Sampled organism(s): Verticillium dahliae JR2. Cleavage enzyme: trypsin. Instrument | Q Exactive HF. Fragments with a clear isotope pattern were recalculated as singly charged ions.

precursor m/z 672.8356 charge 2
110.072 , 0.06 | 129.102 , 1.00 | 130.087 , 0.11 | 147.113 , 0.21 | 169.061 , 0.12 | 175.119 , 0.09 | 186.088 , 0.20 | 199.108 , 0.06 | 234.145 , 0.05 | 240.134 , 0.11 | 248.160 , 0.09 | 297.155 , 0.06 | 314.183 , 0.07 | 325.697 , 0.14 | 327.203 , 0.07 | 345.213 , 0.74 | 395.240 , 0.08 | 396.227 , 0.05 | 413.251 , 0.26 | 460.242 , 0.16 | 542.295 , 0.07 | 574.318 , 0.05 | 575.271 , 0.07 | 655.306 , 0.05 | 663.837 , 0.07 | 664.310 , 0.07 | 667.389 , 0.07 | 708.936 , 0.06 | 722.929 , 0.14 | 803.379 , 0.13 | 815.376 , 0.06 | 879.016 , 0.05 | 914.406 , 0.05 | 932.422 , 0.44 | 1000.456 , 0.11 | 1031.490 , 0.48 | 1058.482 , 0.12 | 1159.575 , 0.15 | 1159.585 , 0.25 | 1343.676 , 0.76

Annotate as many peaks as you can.
147.113 y1, 248.160 y2, 345.213 y3, 460.242 y4, 575.271 y5, 803.379 y7, 932.422 y8, 1031.490 y9, 1159.585 y10, 186.088 b2, 314.183 b3, 413.251 b4, 542.295 b5, 1000.456 b9, 129.102 y1-H2O, 130.087 y1-NH3, 327.203 y3-H2O, 914.406 y8-H2O, 169.061 b2-NH3, 297.155 b3-NH3, 395.240 b4-H2O, 396.227 b4-NH3, 663.837 p-H2O++, 199.108 internal PT

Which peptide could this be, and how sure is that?
GQKVEEVDDPTK
Certainty: 0.99

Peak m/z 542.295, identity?
For m/z 542.295, the assignment is b5: the first 5 residues (GQKVE), charge 1+.

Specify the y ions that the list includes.
y1, y2, y3, y4, y5, y7, y8, y9 and y10.